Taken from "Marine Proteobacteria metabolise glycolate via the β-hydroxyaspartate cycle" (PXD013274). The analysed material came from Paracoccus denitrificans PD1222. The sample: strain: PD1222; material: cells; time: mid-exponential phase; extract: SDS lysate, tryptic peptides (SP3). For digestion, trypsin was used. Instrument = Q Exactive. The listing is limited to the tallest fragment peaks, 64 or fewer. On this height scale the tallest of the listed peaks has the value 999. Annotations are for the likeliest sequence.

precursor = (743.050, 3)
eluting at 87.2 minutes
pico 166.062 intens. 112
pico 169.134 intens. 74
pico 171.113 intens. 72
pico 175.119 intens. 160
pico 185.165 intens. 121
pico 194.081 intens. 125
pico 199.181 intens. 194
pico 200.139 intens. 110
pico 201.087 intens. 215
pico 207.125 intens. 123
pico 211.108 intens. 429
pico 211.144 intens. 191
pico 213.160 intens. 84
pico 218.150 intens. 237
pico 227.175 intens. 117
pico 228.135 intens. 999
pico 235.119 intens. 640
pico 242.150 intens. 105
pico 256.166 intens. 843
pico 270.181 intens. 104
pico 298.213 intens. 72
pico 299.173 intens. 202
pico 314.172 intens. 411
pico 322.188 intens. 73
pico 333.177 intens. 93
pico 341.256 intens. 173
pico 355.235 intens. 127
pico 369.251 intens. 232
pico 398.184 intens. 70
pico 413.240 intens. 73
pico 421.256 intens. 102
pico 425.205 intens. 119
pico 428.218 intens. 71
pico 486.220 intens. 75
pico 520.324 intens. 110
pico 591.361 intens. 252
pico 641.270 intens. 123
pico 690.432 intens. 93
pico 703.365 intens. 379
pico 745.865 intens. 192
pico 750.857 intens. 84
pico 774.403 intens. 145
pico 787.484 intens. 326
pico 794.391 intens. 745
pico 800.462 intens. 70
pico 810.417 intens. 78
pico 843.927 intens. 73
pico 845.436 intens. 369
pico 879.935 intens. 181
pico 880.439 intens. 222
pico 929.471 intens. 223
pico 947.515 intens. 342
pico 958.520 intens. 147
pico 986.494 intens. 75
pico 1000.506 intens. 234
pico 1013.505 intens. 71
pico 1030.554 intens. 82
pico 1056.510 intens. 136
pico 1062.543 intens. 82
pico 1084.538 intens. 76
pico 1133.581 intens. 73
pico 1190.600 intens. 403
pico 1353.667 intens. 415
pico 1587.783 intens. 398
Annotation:
mz,ion
175.119,y1 +R
322.188,y2 +F
421.256,y3 +V
520.324,y4 +V
591.361,y5 +A
690.432,y6 +V
787.484,y7 +P
947.515,y8 +C(cam)
1062.543,y9 +D
1133.581,y10 +A
1190.600,y11 +G
1353.667,y12 +Y
745.865,y13^2+ +H
1587.783,y14 +P
794.391,y14^2+
843.927,y15^2+ +V
1000.506,y18^2+ +AEL
228.135,b2 +VQ
299.173,b3 +A
428.218,b4 +E
211.108,b2-NH3
200.139,a2
171.113,VA internal
185.165,LV-CO internal
201.087,AE internal
207.125,PH-CO internal
213.160,LV internal
235.119,PH internal
270.181,VAV internal
314.172,AEL internal
369.251,VAVV internal
398.184,PHY internal
413.240,AELV internal
641.270,PHYGAD internal
Matches:
- VQAELVPHYGADC(cam)PVAVVFR (confidence 0.99)
Mods: carbamidomethylation on C13; Chemical formula: C101H155N27O28S; Monoisotopic mass: 2226.1256 Da; Intensity explained: 62%; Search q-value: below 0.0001; From protein: Precorrin-4 C11-methyltransferase (Pden_2540, A1B533); Species: Paracoccus denitrificans; Measured neutral mass: 2226.128 Da; Order taken from the database: V1-Q2